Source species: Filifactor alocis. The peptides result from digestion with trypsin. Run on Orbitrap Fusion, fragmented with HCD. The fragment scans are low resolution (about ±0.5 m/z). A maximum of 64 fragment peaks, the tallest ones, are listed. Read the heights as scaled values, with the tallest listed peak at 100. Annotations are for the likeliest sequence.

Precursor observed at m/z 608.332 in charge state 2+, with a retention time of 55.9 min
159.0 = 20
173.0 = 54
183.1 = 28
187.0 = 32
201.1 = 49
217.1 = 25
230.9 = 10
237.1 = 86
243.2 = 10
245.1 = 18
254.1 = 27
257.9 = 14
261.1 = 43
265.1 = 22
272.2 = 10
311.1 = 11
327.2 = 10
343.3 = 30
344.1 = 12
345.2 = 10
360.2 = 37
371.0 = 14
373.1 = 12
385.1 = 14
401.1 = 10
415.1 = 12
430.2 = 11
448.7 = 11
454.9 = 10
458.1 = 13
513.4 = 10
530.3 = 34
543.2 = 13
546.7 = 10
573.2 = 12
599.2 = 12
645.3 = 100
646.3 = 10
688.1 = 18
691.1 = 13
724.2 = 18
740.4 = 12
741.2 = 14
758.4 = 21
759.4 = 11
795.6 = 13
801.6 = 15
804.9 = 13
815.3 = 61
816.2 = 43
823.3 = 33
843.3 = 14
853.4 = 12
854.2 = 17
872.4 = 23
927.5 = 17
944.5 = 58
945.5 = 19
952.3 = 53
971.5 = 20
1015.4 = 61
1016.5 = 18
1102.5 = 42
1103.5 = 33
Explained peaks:
ion	m/z
y6	645.3
y10	1015.4
y8	815.3
y9	944.5
a2	173.0
b2	201.1
y2	261.1
y11	1102.5
y3	360.2
y5	530.3
y11 isotope	1103.5
b2-H2O	183.1
b3-H2O	254.1
y7	758.4
y9 isotope	945.5
y10 isotope	1016.5
b5	458.1
a4	373.1
precursor-H2O++	599.2
y7 isotope	759.4
a5	430.2
y2-H2O	243.2
b4	401.1
b3	272.2
y6 isotope	646.3
Leading candidate: ISAEGIDGIVNK, probability 99%
Monoisotopic mass: 1214.6507 Da | Share of listed intensity explained: 51% | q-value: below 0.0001 | From protein: S-layer domain protein (HMPREF0389_01452, D6GTL4) | Protein positions: 335-346 | Protein's organism: Filifactor alocis | Stretches of unproven order: G8-I9, N11-K12